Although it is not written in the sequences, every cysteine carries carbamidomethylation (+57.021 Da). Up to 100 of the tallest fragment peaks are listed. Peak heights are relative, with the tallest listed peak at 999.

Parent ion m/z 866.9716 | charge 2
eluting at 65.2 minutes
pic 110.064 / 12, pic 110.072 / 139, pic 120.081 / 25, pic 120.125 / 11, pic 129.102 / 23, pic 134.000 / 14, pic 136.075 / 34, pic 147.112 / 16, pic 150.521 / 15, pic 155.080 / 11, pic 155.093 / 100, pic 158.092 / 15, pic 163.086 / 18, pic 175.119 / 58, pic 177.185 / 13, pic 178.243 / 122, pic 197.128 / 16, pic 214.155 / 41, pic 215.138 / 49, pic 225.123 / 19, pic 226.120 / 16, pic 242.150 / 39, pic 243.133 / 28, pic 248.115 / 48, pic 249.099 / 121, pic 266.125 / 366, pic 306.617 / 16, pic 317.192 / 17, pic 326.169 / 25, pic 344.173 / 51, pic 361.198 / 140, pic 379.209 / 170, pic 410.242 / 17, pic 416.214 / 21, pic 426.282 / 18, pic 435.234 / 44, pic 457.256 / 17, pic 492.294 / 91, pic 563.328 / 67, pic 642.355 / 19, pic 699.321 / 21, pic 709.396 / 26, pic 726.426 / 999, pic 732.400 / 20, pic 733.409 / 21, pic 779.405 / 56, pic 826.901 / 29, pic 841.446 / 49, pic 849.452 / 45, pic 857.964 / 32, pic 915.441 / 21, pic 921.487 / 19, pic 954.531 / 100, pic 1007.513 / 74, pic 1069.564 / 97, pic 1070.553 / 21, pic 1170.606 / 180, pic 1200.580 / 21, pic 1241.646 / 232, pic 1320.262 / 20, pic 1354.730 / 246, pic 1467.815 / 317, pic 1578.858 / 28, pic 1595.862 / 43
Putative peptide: HQILATDIDPGALAAAR - 99%
Monoisotopic mass: 1731.9268 Da
Explained intensity: 81%
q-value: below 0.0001
Residues whose order the peaks leave open: P10-A14
Assignments:
y(1) +R	175.119
y(3) +AA	317.192
y(8)	726.426
y(9) +D	841.446
y(10) +I	954.531
y(11) +D	1069.564
y(12) +T	1170.606
y(13) +A	1241.646
y(14) +L	1354.730
y(15) +I	1467.815
y(16) +Q	1595.862
b(2) +HQ	266.125
b(3) +I	379.209
b(4) +L	492.294
b(5) +A	563.328
b(7) +TD	779.405
b(9) +ID	1007.513
y(1)-NH3	158.092
y(8)-NH3	709.396
y(16)-NH3	1578.858
b(2)-H2O	248.115
b(2)-NH3	249.099
b(3)-H2O	361.198
p-H2O++	857.964
int PG	155.080
int QI-CO	214.155
int PGA	226.120
int QI	242.150
int IDP	326.169
int PGALA	410.242
immonium H	110.072

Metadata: Taxon: Moorella thermoacetica ATCC 39073. Sample details: strain: ATCC 39073. Digestion protease: trypsin. Precursors were fragmented using HCD; instrument: Orbitrap Fusion Lumos.